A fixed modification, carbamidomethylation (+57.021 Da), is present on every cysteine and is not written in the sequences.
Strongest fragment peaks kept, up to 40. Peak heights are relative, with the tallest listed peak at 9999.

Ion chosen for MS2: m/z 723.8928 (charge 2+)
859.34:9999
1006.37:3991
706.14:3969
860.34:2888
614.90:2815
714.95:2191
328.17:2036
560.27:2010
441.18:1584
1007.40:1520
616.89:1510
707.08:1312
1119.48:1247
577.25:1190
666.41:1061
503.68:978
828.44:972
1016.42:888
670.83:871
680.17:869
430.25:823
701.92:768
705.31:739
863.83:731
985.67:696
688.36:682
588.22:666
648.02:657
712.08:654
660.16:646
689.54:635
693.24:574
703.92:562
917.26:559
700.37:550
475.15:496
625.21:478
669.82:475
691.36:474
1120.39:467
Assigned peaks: y5 (691.36); y7 +PA (859.34); y7²⁺ (430.25); y8 +F (1006.37); y8²⁺ (503.68); y9 +L (1119.48); y10²⁺ +I (616.89); y11²⁺ +V (666.41); b3 +DVI (328.17); b4 +L (441.18); b5 +F (588.22); a5 or y9²⁺ (560.27); prec-H2O²⁺ (714.95); y7 iso1 (860.34); y8 iso1 (1007.40); y9 iso1 (1120.39)
Best candidate: DVILFPAM[Dioxidation]RPQK 90%
Mods: dioxidation on M8; Precursor error: +0.7 ppm; Matched intensity: 59%; Backbone bonds with an ion: 6 of 11; Source protein: Lysine--tRNA ligase, heat inducible (lysU, P0A8N6); Residues: 494-505; Species: Escherichia coli; Precursor neutral mass: 1445.771 Da

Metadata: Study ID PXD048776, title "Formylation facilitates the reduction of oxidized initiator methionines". Sample source (organism): Escherichia coli. Protease for the digest: trypsin. For these spectra the fragmentation method was CID. Fragment m/z values are accurate only to about 0.5.